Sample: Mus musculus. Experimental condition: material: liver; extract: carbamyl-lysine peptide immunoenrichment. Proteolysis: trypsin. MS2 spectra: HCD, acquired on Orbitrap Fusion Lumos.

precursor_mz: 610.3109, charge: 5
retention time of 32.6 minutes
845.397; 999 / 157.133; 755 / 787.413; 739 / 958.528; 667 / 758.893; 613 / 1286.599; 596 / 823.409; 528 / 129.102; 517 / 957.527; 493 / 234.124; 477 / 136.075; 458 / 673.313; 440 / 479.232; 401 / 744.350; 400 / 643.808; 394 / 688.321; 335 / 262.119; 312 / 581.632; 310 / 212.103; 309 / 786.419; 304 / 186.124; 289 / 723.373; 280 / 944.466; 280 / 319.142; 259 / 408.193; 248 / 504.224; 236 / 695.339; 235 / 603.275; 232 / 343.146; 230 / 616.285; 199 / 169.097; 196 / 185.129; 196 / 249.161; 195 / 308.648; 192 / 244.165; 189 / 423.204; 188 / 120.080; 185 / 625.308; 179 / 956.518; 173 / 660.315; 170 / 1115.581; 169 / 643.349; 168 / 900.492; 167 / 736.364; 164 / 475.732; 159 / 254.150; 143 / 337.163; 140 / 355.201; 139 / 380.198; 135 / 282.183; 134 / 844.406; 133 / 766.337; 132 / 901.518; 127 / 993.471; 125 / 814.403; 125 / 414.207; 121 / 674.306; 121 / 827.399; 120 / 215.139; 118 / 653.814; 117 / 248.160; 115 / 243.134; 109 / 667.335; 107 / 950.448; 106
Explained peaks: 129.10 is y1-H2O, 136.08 is imm Y, 157.13 is a2, 185.13 is b2, 212.10 is int(PN), 215.14 is int(TL), 243.13 is int(LE), 248.16 is y2, 308.65 is y5 2+, 337.16 is y6 2+, 343.15 is int(PNM), 408.19 is y3, 414.21 is b4, 423.20 is y8 2+, 475.73 is b8 2+, 479.23 is y4, 616.29 is y5, 625.31 is b11 2+, 643.81 is y12 2+, 673.31 is y6, 688.32 is b6, 723.37 is b13-H2O 2+, 736.36 is y13 2+, 744.35 is y7, 787.41 is y21 3+, 827.40 is y8-H2O, 845.40 is y8, 944.47 is y9, 950.45 is b8, 1286.60 is y12
Leading candidate: ALNDHHVYLEGTLLK(cam)PNMVTAGHAC(cam)TK
Probability correct: 70%